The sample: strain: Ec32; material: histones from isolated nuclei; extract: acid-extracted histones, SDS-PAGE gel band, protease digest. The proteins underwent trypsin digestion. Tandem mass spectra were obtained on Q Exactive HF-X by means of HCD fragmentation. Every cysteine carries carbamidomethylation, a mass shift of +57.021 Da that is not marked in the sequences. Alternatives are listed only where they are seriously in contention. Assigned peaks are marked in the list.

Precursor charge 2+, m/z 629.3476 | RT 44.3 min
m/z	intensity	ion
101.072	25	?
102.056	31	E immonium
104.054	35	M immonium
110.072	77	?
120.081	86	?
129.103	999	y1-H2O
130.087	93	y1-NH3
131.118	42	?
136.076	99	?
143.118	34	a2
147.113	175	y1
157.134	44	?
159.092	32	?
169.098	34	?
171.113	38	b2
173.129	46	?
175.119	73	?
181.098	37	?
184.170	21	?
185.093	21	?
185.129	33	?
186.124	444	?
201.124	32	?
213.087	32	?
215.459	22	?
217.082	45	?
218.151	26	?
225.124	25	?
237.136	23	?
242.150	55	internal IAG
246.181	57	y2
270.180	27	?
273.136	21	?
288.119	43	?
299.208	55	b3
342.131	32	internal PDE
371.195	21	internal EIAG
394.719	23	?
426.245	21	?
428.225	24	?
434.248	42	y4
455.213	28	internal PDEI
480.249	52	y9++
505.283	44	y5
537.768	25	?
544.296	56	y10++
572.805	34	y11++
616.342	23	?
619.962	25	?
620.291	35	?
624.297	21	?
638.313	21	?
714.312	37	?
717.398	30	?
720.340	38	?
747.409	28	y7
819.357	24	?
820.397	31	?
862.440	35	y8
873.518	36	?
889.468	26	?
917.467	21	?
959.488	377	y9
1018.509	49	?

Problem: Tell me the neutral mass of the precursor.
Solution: 1256.681 Da, from (m/z − 1.00728) × 2.

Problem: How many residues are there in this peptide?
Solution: Number of residues: 12.

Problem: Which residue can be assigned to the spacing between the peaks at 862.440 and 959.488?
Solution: The gap equals 97.048 and corresponds to proline (P), which has a residue mass of 97.053.

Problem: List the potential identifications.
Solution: LGKPDEIAGMVK 99%